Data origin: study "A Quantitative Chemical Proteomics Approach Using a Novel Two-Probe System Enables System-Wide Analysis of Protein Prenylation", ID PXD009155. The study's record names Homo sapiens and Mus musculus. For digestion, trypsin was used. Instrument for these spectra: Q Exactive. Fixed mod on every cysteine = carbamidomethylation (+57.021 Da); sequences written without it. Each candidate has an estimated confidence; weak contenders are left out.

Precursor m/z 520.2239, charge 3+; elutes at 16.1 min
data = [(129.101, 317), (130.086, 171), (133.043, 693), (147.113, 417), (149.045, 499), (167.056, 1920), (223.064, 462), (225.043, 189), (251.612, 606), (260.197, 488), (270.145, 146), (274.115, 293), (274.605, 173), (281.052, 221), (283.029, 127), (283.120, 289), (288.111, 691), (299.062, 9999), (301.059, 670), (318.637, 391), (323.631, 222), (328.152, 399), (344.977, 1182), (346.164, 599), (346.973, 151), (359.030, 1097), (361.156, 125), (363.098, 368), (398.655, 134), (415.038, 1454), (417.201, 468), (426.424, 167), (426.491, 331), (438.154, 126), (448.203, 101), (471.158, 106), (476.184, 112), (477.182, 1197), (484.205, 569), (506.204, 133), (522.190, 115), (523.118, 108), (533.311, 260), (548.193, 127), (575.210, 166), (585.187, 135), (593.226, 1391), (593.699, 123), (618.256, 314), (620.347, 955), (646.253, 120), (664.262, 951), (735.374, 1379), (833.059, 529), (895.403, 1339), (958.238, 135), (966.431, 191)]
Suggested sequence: AHHCSACDSCILK
Confidence: high
Modifications: only the fixed ones | Chemical formula: C61H99N21O21S3 | Mass error: +0.8 ppm | Backbone bonds with an ion: 9 of 12 | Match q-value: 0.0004 | Residues whose order the peaks leave open: A1-H3, C4-S5
Peak annotations:
ion	m/z
b5	593.226
y6	735.374
y7	895.403
y5	620.347
b6	664.262
immonium C(cam)	133.043
b5-H2O 2+	288.111
b3	346.164
y2	260.197
y1	147.113
b3-H2O	328.152
int(CDS)	363.098
y1-H2O	129.101
y4	533.311
b6-H2O 2+	323.631
y8	966.431
y1-NH3	130.086
b5-H2O	575.210
int(SCI)	361.156
b10 2+	593.699
b6-H2O	646.253
int(HHCS)	522.190
int(DSCI)	476.184
y7 2+	448.203